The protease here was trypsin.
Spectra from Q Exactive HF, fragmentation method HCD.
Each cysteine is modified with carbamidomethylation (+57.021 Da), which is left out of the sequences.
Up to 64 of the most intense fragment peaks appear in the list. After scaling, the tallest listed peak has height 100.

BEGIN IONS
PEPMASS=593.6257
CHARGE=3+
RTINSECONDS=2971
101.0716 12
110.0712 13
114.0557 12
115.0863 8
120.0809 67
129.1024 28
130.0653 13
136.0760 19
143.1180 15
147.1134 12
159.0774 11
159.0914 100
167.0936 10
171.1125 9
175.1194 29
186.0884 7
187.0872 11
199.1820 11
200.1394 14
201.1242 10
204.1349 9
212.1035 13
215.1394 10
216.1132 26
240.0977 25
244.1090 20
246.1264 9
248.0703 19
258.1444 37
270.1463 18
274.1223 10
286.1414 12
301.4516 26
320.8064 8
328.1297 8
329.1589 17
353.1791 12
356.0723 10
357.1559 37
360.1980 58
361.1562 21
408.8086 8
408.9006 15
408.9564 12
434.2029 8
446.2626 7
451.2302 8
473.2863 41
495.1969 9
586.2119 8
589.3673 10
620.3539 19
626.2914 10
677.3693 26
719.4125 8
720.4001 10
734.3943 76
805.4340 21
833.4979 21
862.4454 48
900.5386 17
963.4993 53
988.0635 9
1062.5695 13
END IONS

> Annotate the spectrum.
175.1194 = y1 +R | 360.1980 = y3 +GQ | 473.2863 = y4 +L | 620.3539 = y5 +F | 677.3693 = y6 +G | 734.3943 = y7 +G | 805.4340 = y8 +A | 862.4454 = y9 +G | 963.4993 = y10 +T | 1062.5695 = y11 +V | 114.0557 = b1 +[+42.0106]-A | 357.1559 = b3 +GW | 586.2119 = b5-H2O | 329.1589 = a3 | 143.1180 = int(LG-CO) | 159.0774 = int(TG) | 171.1125 = int(LG) | 186.0884 = int(GQ) | 201.1242 = int(VT) | 216.1132 = int(GW-CO) | 244.1090 = int(GW) | 246.1264 = int(CL-CO) | 248.0703 = int(SC) | 258.1444 = int(VTG) | 274.1223 = int(CL) | 361.1562 = int(SCL) | 101.0716 = Imm-Q | 120.0809 = Imm-F | 159.0914 = Imm-W

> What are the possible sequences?
[+42.0106]-AGWSCLVTGAGGFLGQR (99%)

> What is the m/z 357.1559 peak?
The peak at m/z 357.1559 belongs to b3, i.e. the first 3 residues (AGW), charge 1+.

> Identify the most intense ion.
The identity of the m/z 159.0914 peak is Imm-W: the immonium ion of tryptophan.

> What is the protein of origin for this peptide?
3 beta-hydroxysteroid dehydrogenase/Delta 5-->4-isomerase (HSD3B, O46516), residues 2 to 18.

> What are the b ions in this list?
b1 and b3.